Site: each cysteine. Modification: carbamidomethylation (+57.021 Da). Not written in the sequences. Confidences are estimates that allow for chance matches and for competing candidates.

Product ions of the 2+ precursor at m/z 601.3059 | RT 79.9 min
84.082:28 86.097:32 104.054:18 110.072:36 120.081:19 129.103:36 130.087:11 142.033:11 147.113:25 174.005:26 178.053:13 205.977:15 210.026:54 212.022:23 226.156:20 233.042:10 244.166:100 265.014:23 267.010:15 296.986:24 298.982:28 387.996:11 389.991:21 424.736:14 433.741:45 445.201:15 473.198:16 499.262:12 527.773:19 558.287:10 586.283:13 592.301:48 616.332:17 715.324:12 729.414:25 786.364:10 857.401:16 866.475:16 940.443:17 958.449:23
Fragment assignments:
mz,ion
147.11,y1
244.17,y2
616.33,y6
729.41,y7
866.48,y8
433.74,y8++
499.26,y9++
527.77,y10++
473.20,b4
586.28,b5
715.32,b6
786.36,b7
857.40,b8
958.45,b9
129.10,y1-H2O
130.09,y1-NH3
226.16,y2-H2O
424.74,y8-H2O++
940.44,b9-H2O
445.20,a4
558.29,a5
592.30,precursor-H2O++
84.08,immonium K-NH3
86.10,immonium L/I
104.05,immonium M
110.07,immonium H
120.08,immonium F
Top hit: FGMHLQ[Deamidated]AATPK
Confidence: firm
Formula: C54H84N14O15S | Monoisotopic mass: 1200.5961 Da | Cleavages seen: 10 of 10 | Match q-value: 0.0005 | Organism: Mus musculus | Neutral mass: 1200.597 Da | Order not fixed by the main ion series: none

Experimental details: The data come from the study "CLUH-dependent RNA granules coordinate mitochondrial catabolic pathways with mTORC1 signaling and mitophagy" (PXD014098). Sample origin: Mus musculus. Experimental condition: material: primary hepatocytes; genotype: liver-specific Cluh knockout. The proteins underwent trypsin digestion. Run on Q Exactive, fragmented with HCD.